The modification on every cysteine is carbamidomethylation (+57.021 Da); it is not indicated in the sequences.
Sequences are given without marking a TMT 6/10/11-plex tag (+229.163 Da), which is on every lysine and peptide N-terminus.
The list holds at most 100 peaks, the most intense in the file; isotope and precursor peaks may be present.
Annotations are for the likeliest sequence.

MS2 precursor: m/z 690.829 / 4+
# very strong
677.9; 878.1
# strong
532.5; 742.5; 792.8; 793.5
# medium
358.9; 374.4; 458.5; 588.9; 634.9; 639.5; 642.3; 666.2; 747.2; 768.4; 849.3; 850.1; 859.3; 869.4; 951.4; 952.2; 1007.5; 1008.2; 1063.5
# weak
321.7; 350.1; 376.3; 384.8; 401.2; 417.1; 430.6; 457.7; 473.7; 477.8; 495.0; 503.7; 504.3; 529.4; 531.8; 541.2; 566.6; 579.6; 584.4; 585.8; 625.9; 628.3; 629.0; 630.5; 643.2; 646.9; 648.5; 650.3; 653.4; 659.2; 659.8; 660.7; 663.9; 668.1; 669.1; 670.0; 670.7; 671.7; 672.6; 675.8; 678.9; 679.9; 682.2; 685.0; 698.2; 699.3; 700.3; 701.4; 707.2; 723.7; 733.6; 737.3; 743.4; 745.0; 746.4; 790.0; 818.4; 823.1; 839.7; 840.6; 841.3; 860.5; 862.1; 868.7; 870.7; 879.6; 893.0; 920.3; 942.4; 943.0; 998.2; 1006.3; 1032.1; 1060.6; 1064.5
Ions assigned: 650.3 = y6; 747.2 = y7; 374.4 = y7²⁺; 677.9 = y13²⁺; 742.5 = y14²⁺; 792.8 = y15²⁺; 849.3 = y16²⁺; 951.4 = y18²⁺; 634.9 = y18³⁺; 529.4 = b3; 642.3 = b4; 699.3 = b5; 859.3 = b6; 1063.5 = b8; 532.5 = b8²⁺; 588.9 = b9²⁺; 639.5 = b10²⁺; 1007.5 = b17²⁺; 878.1 = b14²⁺ or y17²⁺; 643.2 = b4+i; 700.3 = b5+i; 860.5 = b6+i; 1064.5 = b8+i
Interpretation: GELLGCFGLTEPNHGSDPGGMETR (high, 99%)
Mods: only the fixed ones
Molecular formula: C113[13C]4H183N32[15N]O40S2
Monoisotopic mass: 2759.2846 Da
Backbone bonds with an ion: 10 of 23
From protein: Glutaryl-CoA dehydrogenase, mitochondrial (Gcdh, Q60759)
Protein's organism: Mus musculus
Neutral mass: 2759.287 Da
Order not fixed by the main ion series: G1-L3, F7-G8, P12-D17, G19-R24

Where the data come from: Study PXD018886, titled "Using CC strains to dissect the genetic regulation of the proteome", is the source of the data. Taxonomy: Mus musculus. Recorded for this sample: material: liver; strain: Collaborative Cross inbred strains (mixed); mixed: 10 Collaborative Cross mice of both sexes plus pooled reference channel. Proteolytic enzyme: trypsin. Fragment spectra were generated by CID and measured on Orbitrap Fusion Lumos. Fragment m/z values are accurate only to about 0.5.